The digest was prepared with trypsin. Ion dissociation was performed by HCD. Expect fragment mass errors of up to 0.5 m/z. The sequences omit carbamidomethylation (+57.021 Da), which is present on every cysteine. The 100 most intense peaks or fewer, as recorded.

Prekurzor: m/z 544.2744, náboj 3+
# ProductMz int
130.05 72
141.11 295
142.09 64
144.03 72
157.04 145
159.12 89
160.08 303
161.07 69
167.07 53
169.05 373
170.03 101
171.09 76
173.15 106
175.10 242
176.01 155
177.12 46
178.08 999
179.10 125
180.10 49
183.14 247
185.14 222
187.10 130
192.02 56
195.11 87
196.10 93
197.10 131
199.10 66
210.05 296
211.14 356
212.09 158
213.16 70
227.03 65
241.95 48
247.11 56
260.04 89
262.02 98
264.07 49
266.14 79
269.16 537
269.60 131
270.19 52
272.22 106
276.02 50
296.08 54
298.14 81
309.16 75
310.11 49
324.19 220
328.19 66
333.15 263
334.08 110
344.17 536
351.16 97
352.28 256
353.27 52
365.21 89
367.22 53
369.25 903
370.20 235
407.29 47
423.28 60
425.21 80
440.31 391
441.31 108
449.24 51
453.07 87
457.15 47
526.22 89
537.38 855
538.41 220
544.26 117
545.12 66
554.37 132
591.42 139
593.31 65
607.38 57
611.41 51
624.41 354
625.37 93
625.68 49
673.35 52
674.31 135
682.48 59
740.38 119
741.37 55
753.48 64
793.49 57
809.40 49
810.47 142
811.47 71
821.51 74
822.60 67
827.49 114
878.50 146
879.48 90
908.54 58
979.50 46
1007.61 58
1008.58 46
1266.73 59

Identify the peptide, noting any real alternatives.
VPAPPETEGESPAPPR, probability 99%

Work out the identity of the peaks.
| m/z | ion |
|---|---|
| 169.05 | a2 |
| 175.10 | y1 |
| 185.14 | y3²⁺ |
| 197.10 | b2 |
| 269.16 | y5²⁺ |
| 272.22 | y2 |
| 351.16 | y3-H2O |
| 352.28 | y3-NH3 |
| 353.27 | y3-NH3 isotope |
| 365.21 | b4 |
| 369.25 | y3 |
| 370.20 | y3 isotope |
| 423.28 | y4-NH3 |
| 440.31 | y4 |
| 441.31 | y4 isotope |
| 537.38 | y5 |
| 538.41 | y5 isotope |
| 591.42 | b6 |
| 607.38 | y6-NH3 |
| 624.41 | y6 |
| 625.37 | y6 isotope |
| 682.48 | y13²⁺ |
| 753.48 | y7 |
| 810.47 | y8 |
| 811.47 | y8 isotope |
| 821.51 | b8 |
| 878.50 | b9 |
| 879.48 | b9 isotope |
| 1007.61 | b10 |
| 1008.58 | b10 isotope |
| 1266.73 | y12 |

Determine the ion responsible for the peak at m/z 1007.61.
m/z 1007.61: b10, the first 10 residues (VPAPPETEGE), charge 1+.